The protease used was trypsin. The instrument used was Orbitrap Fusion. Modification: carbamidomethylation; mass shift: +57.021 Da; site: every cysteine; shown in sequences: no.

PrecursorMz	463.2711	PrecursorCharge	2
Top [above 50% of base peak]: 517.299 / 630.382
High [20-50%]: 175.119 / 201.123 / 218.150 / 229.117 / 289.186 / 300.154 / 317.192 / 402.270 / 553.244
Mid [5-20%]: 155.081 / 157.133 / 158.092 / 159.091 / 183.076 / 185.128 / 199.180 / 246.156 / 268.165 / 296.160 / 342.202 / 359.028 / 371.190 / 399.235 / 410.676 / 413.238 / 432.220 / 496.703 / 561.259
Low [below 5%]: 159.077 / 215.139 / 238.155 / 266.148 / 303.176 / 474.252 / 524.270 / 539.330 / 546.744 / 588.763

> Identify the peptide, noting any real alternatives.
(-17.03)-QALLDLAAK (prob. 99%)

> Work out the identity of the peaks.
mz,ion
155.081,a2
157.133,internal-AL-28
183.076,b2
185.128,internal-AL
201.123,y2-17
218.150,y2
229.117,internal-LD
268.165,a3
289.186,y3
296.160,b3
300.154,internal-DLA
342.202,internal-LLD
371.190,internal-DLAA
402.270,y4
413.238,internal-ALLD
517.299,y5
524.270,b5
630.382,y6

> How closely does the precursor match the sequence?
The m/z should be 463.2713 in theory, so the error is -0.4 ppm.